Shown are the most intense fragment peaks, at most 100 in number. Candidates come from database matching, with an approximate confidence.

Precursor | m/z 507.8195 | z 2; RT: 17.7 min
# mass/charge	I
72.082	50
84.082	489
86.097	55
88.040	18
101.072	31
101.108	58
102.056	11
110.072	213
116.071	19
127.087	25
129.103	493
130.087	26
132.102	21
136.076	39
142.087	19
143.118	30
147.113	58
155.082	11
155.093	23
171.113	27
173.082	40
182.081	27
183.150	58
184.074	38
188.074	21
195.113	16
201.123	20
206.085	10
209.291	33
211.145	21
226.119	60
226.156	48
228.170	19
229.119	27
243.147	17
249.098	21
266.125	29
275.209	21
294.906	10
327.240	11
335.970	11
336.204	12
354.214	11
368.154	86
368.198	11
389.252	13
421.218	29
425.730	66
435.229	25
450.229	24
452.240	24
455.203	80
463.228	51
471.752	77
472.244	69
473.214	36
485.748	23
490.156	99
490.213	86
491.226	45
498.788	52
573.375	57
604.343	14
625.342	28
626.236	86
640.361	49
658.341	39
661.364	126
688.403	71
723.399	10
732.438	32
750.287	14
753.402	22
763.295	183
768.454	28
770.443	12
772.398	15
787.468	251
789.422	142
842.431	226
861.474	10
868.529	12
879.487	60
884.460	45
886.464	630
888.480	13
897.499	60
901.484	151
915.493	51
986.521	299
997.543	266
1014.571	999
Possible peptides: {"KVVDLANKK": 0.90}
Mods: none
Formula: C45H83N13O13
Monoisotopic mass: 1013.6233 Da
Explained intensity: 24%
Cleavages seen: 6 of 8
Protein match: Epithelial splicing regulatory protein 1 (ESRP1, Q6NXG1)
Taxon: Homo sapiens
Residues whose order the peaks leave open: K1-V2, L5-A6
Fragment ions:
129.103  y1-H2O
84.082  imm K-NH3
787.468  y7
688.403  y6
101.108  a1
147.113  y1
573.375  y5
86.097  imm L/I
72.082  imm V
130.087  y1-NH3
275.209  y2
211.145  b2-NH3
228.170  b2
88.040  imm D
389.252  y3
770.443  y7-NH3
868.529  b8
327.240  b3
723.399  b7-NH3
Another precursor seems to contribute: KPQGQRTSL (2+), giving y1 132.102, b2 226.156, b3 354.214, y5 604.343, y6 661.364, y7 789.422

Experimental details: The biological source of the sample is Homo sapiens. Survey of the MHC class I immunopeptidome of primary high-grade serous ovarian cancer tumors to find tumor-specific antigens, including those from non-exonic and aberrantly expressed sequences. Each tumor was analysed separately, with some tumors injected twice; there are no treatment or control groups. Sample details: material: ovarian tumor tissue; clinical group: high-grade serous ovarian carcinoma; extract: MHC class I immunoprecipitated peptides (W6/32). Peptides analyzed as is, no protease digest. Acquisition was done on Q Exactive HF.